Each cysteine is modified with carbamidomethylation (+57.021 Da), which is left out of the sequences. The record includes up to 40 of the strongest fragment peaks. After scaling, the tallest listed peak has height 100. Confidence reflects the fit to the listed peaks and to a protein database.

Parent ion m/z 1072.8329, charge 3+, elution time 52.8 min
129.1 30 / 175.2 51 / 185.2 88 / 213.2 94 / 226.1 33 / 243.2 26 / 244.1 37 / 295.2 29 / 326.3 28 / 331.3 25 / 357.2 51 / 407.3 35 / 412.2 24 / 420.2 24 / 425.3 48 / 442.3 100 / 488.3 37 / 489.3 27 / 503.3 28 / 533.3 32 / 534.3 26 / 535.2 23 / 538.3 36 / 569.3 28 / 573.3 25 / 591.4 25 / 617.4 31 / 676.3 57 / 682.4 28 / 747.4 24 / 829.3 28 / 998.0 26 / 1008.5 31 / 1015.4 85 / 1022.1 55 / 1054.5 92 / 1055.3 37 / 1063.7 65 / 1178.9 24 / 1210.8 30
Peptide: LVIENYPQGESEM(+15.99)VTM(+15.99)PNHPNKPEMGSR - 0.90
Modified residues: oxidation on M13 and oxidation on M16
Molecular formula: C135H214N38O47S3
Monoisotopic mass: 3215.4686 Da
Error: +2.6 ppm
Matched intensity: 32%
Bonds covered: 8 of 27
Neutral mass: 3215.477 Da
Ion assignments:
175.2	y1
676.3	y6
1015.4	y9
682.4	y12²⁺
538.3	y14³⁺
213.2	b2
326.3	b3
569.3	b5
185.2	a2
829.3	b7 or y22³⁺

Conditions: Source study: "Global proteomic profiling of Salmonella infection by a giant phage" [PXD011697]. Derived from Salmonella phage SPN3US. Sample conditions: material: cells; medium: M9CA medium with glucose. The peptides come from proteins digested with trypsin. These spectra were measured on Orbitrap Fusion Lumos. Expect fragment mass errors of up to 0.5 m/z.